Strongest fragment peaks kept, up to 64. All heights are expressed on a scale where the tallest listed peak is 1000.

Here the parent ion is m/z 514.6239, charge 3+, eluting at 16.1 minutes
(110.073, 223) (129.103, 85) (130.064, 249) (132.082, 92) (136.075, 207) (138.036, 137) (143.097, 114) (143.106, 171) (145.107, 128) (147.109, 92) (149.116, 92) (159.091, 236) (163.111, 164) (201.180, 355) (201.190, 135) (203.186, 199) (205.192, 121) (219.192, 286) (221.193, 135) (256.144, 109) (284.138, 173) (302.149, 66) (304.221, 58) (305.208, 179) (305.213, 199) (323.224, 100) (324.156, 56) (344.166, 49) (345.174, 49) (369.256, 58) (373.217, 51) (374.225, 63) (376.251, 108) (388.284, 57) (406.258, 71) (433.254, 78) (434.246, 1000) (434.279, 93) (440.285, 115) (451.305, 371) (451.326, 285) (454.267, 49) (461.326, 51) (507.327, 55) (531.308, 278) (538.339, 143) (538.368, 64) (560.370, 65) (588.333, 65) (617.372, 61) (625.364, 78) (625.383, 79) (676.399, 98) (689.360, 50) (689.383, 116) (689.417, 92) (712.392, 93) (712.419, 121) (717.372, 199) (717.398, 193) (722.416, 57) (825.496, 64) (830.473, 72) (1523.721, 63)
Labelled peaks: 159.091 immonium W, 305.213 whole tag, 406.258 a1+, 434.246 b1+, 434.279 y1-NH3+, 451.326 y1+, 531.308 b2+, 538.339 y2+, 625.383 y3+, 689.383 a3+, 712.419 y4+, 717.398 b3+, 825.496 y5+, 830.473 b4+
Best candidate: [iTRAQ8plex]-EPWLSSSK[iTRAQ8plex]
Confidence: near certain, 99%
Molecular formula: C56[13C]14H112N16[15N]2O20
Calculated mass: 1540.8711 Da
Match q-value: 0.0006
Order not shown by the fragments: none

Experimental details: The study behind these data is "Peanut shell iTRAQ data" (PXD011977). Biological source: Arachis hypogaea. Conditions of this sample: run type: fraction series; material: shell; extract: high-pH reversed-phase peptide fraction; itraq channels: mixed treatment conditions. Protein digestion was performed with trypsin. Analysis was carried out on TripleTOF 5600.